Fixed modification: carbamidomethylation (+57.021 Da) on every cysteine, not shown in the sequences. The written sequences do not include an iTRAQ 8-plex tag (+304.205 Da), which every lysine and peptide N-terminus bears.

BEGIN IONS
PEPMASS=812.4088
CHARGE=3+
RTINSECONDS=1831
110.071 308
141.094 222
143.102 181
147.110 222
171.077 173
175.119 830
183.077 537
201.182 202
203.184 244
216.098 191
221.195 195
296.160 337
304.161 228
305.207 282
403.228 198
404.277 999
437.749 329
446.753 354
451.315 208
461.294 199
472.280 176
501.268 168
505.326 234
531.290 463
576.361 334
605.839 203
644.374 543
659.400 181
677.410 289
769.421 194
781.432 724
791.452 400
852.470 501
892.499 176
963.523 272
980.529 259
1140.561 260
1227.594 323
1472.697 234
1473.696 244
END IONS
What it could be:
1) VTATNTAGSTSCQAHLQVER, high
Mods: only the fixed ones
Intensity explained: 65%
Bond coverage: 17 of 19
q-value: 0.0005
Fragment assignments:
b1: 404.277
y1: 175.119
y6: 781.432
y5: 644.374
y7: 852.470
y4: 531.290
b5: 791.452
b3: 576.361
y10: 1227.594
imm(H): 110.071
b4: 677.410
b7: 963.523
y9: 1140.561
y8: 980.529
y13 isotope: 1473.696
y13: 1472.697
b2: 505.326
y2: 304.161
y3: 403.228
internal TN: 216.098
b4-H2O: 659.400
b6: 892.499

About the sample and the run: Sample source (organism): Sus scrofa domesticus. The sample: run type: fraction series; strain: Duroc x Landrace x Large White crossbred; material: longissimus dorsi skeletal muscle; multiplexed diets: control (1.31% lysine), lysine deficiency (0.83% lysine), lysine rescue, pooled reference; fraction: 14. Proteolytic enzyme: trypsin. Setup: Orbitrap Fusion, HCD.